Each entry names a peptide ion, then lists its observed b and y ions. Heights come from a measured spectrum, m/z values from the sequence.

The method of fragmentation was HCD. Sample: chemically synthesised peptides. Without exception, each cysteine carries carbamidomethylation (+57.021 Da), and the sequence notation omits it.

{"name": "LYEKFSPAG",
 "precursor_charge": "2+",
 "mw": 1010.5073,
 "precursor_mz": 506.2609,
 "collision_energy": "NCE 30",
 "ions": {"244.129": [41, "y3"], "277.155": [35, "b2"], "331.161": [13, "y4"], "433.226": [17, "b7^2"], "449.719": [4, "y8^2"], "468.745": [4, "b8^2"], "478.230": [3, "y5"], "606.325": [18, "y6"], "735.367": [100, "y7"], "768.393": [35, "b6"], "898.430": [44, "y8"]}}

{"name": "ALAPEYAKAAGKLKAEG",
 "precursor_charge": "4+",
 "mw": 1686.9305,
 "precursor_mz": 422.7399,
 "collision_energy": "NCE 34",
 "ions": {"185.128": [44, "b2"], "205.082": [3, "y2"], "256.166": [3, "b3"], "276.119": [4, "y3"], "323.200": [2, "y6^2"], "351.711": [4, "y7^2"], "387.229": [7, "y8^2"], "404.214": [16, "y4"], "422.748": [8, "y9^2"], "478.265": [100, "y14^3"], "482.261": [1, "b5"], "486.795": [17, "y10^2"], "501.944": [3, "y15^3"], "517.298": [15, "y5"], "522.314": [13, "y11^2"], "586.327": [1, "b12^2"], "603.846": [40, "y12^2"], "645.393": [4, "y6"], "668.367": [38, "y13^2"], "702.414": [16, "y7"], "716.893": [15, "y14^2"], "752.412": [1, "y15^2"], "773.452": [14, "y8"], "844.489": [21, "y9"], "915.493": [1, "b9"], "972.584": [6, "y10"], "1043.621": [3, "y11"]}}

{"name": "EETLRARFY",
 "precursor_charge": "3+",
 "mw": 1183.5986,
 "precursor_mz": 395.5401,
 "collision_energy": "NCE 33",
 "ions": {"182.081": [32, "y1"], "329.150": [5, "y2"], "356.698": [27, "y5^2"], "413.240": [43, "y6^2"], "428.735": [3, "b7^2"], "463.764": [100, "y7^2"], "485.251": [4, "y3"], "502.270": [1, "b8^2"], "528.285": [25, "y8^2"], "556.288": [20, "y4"]}}

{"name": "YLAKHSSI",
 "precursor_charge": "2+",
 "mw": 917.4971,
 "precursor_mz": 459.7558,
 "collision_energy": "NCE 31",
 "ions": {"110.071": [12, "immonium H"], "132.102": [13, "y1"], "219.134": [10, "y2"], "277.155": [26, "b2"], "321.682": [6, "y6^2"], "378.224": [16, "y7^2"], "394.208": [9, "b7^2"], "443.225": [49, "y4"], "571.320": [19, "y5"], "642.357": [100, "y6"], "700.378": [8, "b6"], "755.441": [31, "y7"], "787.410": [6, "b7"]}}

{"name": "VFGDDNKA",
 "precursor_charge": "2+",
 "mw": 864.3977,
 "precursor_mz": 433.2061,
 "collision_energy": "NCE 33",
 "ions": {"218.150": [37, "y2"], "247.144": [23, "b2"], "304.166": [4, "b3"], "332.193": [31, "y3"], "383.672": [6, "y7^2"], "447.220": [18, "y4"], "562.247": [11, "y5"], "619.268": [100, "y6"], "766.337": [63, "y7"]}}

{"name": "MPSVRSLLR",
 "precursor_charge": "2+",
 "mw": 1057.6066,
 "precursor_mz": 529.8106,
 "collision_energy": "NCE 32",
 "ions": {"175.119": [100, "y1"], "229.101": [6, "b2"], "288.203": [4, "y2"], "316.133": [5, "b3"], "322.714": [3, "y5^2"], "372.248": [5, "y6^2"], "386.213": [2, "b7^2"], "401.287": [2, "y3"], "415.764": [10, "y7^2"], "442.755": [2, "b8^2"], "464.290": [29, "y8^2"], "488.319": [15, "y4"], "571.302": [6, "b5"], "644.420": [2, "y5"], "658.334": [2, "b6"], "771.418": [11, "b7"], "830.521": [2, "y7"], "884.502": [47, "b8"], "927.573": [4, "y8"]}}

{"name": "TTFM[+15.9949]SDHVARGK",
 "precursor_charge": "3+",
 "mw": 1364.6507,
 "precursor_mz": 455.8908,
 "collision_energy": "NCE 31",
 "ions": {"147.113": [7, "y1"], "203.103": [20, "b2"], "204.134": [2, "y2"], "334.204": [11, "y6^2"], "360.235": [4, "y3"], "391.717": [4, "y7^2"], "431.272": [22, "y4"], "508.751": [39, "y9^2"], "530.341": [16, "y5"], "582.285": [100, "y10^2"], "632.809": [28, "y11^2"], "667.400": [17, "y6"], "782.427": [6, "y7"], "869.459": [18, "y8"], "1016.494": [2, "y9"]}}

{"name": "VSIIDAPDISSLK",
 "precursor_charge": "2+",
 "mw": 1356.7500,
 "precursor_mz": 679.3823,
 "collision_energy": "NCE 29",
 "ions": {"147.113": [2, "y1"], "187.108": [16, "b2"], "260.197": [1, "y2"], "300.192": [21, "b3"], "347.229": [5, "y3"], "380.216": [2, "y7^2"], "413.276": [4, "b4"], "415.735": [2, "y8^2"], "434.261": [11, "y4"], "528.303": [2, "b5"], "529.790": [2, "y10^2"], "547.345": [11, "y5"], "586.332": [1, "y11^2"], "662.372": [2, "y6"], "759.425": [56, "y7"], "830.462": [39, "y8"], "945.489": [100, "y9"], "1058.573": [59, "y10"], "1171.657": [8, "y11"], "1258.689": [5, "y12"]}}

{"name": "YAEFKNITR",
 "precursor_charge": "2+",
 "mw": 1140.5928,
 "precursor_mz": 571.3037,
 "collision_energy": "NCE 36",
 "ions": {"175.119": [29, "y1"], "235.108": [75, "b2"], "276.167": [32, "y2"], "316.198": [14, "y5^2"], "364.150": [31, "b3"], "389.251": [20, "y3"], "389.732": [27, "y6^2"], "454.253": [12, "y7^2"], "489.772": [42, "y8^2"], "503.294": [86, "y4"], "631.389": [77, "y5"], "778.457": [100, "y6"], "907.500": [91, "y7"], "978.537": [35, "y8"]}}

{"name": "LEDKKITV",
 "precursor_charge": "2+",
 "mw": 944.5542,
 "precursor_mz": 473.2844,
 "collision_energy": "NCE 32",
 "ions": {"118.086": [100, "y1"], "219.134": [64, "y2"], "243.134": [58, "b2"], "332.218": [4, "y3"], "352.221": [31, "y6^2"], "358.161": [10, "b3"], "414.745": [13, "b7^2"], "416.742": [33, "y7^2"], "460.313": [28, "y4"], "486.256": [22, "b4"], "588.408": [24, "y5"], "614.351": [54, "b5"], "703.435": [93, "y6"], "727.435": [39, "b6"], "832.477": [54, "y7"]}}

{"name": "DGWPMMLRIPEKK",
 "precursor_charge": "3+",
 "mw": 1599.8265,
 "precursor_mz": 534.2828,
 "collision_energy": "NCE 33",
 "ions": {"147.113": [11, "y1"], "173.056": [2, "b2"], "275.208": [11, "y2"], "359.135": [6, "b3"], "501.303": [5, "y4"], "507.810": [3, "y8^2"], "573.330": [6, "y9^2"], "614.387": [1, "y5"], "621.857": [100, "y10^2"], "714.896": [2, "y11^2"], "743.407": [3, "y12^2"], "883.572": [2, "y7"], "1014.613": [6, "y8"], "1145.653": [4, "y9"]}}

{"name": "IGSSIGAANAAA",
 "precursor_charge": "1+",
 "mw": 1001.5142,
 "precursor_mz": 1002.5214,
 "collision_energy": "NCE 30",
 "ions": {"171.113": [19, "b2"], "258.145": [26, "b3"], "345.177": [63, "b4"], "545.268": [38, "y7"], "657.357": [39, "b8"], "771.400": [32, "b9"], "842.437": [100, "b10"], "913.474": [31, "b11"]}}

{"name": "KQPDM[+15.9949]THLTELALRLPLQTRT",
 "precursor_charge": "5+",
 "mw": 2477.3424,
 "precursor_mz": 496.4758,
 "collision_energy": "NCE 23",
 "ions": {"120.066": [4, "y1"], "253.140": [3, "y4^2"], "276.167": [2, "y2"], "377.214": [29, "y3"], "390.244": [3, "y10^3"], "427.695": [1, "b7^2"], "427.938": [2, "y11^3"], "461.231": [1, "b12^3"], "469.241": [2, "b4"], "484.237": [2, "b8^2"], "492.801": [4, "y8^2"], "505.273": [42, "y4"], "534.761": [6, "b9^2"], "549.343": [37, "y9^2"], "550.959": [15, "b14^3"], "584.862": [47, "y10^2"], "588.654": [100, "b15^3"], "599.282": [54, "b10^2"], "618.357": [1, "y5"], "621.005": [6, "b16^3"], "641.404": [5, "y11^2"], "655.824": [23, "b11^2"], "658.700": [26, "b17^3"], "691.343": [5, "b12^2"], "882.477": [1, "b15^2"]}}

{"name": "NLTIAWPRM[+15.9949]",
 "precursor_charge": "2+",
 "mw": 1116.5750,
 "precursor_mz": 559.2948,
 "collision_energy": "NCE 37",
 "ions": {"166.053": [16, "y1"], "228.134": [71, "b2"], "303.147": [2, "y4^2"], "322.154": [3, "y2"], "329.182": [29, "b3"], "419.207": [51, "y3"], "605.286": [46, "y4"], "676.324": [100, "y5"], "699.382": [2, "b6"], "789.408": [41, "y6"], "890.455": [59, "y7"]}}